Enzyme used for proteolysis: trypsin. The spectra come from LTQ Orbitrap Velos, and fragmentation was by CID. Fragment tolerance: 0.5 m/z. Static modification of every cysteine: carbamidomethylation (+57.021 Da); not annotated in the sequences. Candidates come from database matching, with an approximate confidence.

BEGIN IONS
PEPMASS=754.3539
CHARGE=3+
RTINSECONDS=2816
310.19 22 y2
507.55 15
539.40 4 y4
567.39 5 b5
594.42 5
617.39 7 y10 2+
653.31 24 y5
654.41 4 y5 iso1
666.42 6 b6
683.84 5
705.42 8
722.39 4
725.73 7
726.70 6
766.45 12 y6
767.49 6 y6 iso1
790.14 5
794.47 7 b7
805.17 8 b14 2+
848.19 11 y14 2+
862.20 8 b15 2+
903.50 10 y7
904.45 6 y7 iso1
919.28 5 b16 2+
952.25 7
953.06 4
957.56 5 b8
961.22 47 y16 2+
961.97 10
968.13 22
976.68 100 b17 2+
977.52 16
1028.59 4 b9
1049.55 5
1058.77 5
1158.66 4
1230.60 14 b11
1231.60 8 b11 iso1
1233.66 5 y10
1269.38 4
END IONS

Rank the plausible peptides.
(pyro)-QTKPEVQYASDQHINNDYK
How sure: confident

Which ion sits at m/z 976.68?
That peak, m/z 976.68, is b17 2+: the first 17 residues (QTKPEVQYASDQHINND), charge 2+.

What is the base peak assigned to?
At m/z 976.68: b17 2+, corresponding to the first 17 residues (QTKPEVQYASDQHINND), charge 2+.

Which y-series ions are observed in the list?
y2, y4, y5, y6, y7, y10, y14 and y16.

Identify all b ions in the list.
b5, b6, b7, b8, b9, b11, b14, b15, b16 and b17.